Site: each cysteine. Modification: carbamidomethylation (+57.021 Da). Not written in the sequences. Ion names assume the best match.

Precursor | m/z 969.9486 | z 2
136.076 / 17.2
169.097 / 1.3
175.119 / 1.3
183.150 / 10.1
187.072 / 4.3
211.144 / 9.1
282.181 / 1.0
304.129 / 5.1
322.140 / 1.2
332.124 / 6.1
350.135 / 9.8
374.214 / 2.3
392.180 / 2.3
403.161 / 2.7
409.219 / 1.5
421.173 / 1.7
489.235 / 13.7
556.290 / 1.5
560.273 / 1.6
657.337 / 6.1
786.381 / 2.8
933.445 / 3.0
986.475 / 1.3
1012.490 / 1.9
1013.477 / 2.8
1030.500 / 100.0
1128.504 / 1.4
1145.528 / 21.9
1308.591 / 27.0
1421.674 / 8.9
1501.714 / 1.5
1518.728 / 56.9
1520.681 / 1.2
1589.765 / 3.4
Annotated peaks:
- y(1) +R, 175.119
- y(3) +FS, 409.219
- y(4) +F, 556.290
- y(5) +T, 657.337
- y(6) +E, 786.381
- y(7) +F, 933.445
- y(8) +P, 1030.500
- y(9) +D, 1145.528
- y(10) +Y, 1308.591
- y(11) +L, 1421.674
- y(12) +P, 1518.728
- y(13) +A, 1589.765
- b(2) +EG, 187.072
- b(3) +Y, 350.135
- b(4) +A, 421.173
- y(8)-H2O, 1012.490
- y(8)-NH3, 1013.477
- y(9)-NH3, 1128.504
- y(12)-NH3, 1501.714
- b(3)-H2O, 332.124
- b(4)-H2O, 403.161
- a(3), 322.140
- internal AP, 169.097
- internal PL-CO, 183.150
- internal PL, 211.144
- internal APL, 282.181
- internal LYD, 392.180
- internal PLYD, 489.235
- imm Y, 136.076
Best candidate: EGYAPLYDPFETFFSR 99%
Calculated monoisotopic mass: 1937.8836 Da; Error: -0.5 ppm

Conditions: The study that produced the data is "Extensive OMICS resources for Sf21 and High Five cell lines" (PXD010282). The study's record names Spodoptera frugiperda and Trichoplusia ni. Recorded for this sample: strain: High Five; material: cells; extract: tryptic peptides, high pH reversed-phase prefractionated; method: MaxQuant Andromeda peak list, HCD FTMS. For digestion, trypsin was used. Note that fragments of known charge are reported as if singly charged.